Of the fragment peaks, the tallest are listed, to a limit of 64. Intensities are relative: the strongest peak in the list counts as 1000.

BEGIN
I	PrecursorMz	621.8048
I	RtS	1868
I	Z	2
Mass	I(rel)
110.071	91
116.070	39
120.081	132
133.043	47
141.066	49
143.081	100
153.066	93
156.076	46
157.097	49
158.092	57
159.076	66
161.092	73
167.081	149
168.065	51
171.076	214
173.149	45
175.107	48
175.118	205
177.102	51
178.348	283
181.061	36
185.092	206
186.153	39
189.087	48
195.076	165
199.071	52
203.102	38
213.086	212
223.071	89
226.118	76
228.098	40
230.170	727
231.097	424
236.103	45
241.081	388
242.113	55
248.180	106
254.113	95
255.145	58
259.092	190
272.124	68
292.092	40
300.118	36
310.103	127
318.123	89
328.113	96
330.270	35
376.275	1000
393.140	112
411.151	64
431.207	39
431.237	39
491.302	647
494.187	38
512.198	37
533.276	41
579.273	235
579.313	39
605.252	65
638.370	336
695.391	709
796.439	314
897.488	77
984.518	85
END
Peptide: EESTTGFDK[TMT6plex] - 99%
Modifications: a TMT 6/10/11-plex tag on K9
Calculated mass: 1241.5979 Da
Mass error: -2.3 ppm
Bond coverage: 7 of 8
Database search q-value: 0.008
Protein: Thyroid hormone receptor-associated protein 3 (THRAP3, Q9Y2W1)
Position in protein: 803-811
Precursor neutral mass: 1241.595 Da
Order not fixed by the main ion series: none
Peak labels:
120.081 imm. F
141.066 int. TG-H2O
159.076 int. TG
161.092 int. ST-CO
171.076 int. ST-H2O
175.107 int. TT-CO
185.092 int. TT-H2O
189.087 int. ST
203.102 int. TT
230.170 intact tag
231.097 a2
241.081 b2-H2O
259.092 b2
328.113 b3-H2O
376.275 y1
491.302 y2
638.370 y3
695.391 y4
796.439 y5
897.488 y6
984.518 y7

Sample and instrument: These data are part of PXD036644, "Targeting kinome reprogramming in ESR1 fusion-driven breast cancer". Species listed for the study: Homo sapiens and Mus musculus. Digestion protease: trypsin. Fragmentation was carried out by HCD, with LTQ Orbitrap as the instrument.